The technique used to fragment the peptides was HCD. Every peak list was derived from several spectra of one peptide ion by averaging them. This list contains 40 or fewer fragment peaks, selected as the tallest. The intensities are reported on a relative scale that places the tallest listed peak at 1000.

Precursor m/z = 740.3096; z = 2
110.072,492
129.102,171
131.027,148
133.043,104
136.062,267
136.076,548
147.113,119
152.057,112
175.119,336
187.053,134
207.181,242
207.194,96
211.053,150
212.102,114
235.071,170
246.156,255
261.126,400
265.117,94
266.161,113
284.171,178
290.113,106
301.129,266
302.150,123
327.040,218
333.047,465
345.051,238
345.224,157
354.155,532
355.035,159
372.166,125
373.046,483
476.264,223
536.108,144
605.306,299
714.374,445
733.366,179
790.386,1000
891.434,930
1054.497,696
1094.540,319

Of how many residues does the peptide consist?
Its length is 12 residues.

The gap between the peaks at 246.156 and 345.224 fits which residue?
The difference is 99.068, which corresponds to valine (V), residue mass 99.068.

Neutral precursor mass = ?
Neutral mass: 1478.605 Da; formula: (m/z − 1.00728) × 2.

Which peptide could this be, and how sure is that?
KGC(+57.02)Y(+79.97)TGQEMVAR (98%)

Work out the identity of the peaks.
133.043 immonium C(cam) | 136.076 immonium Y | 175.119 y_1 | 246.156 y_2 | 302.150 int(MVA) | 345.224 y_3 | 476.264 y_4 | 605.306 y_5 | 733.366 y_6 | 790.386 y_7 | 891.434 y_8

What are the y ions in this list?
y1, y2, y3, y4, y5, y6, y7 and y8.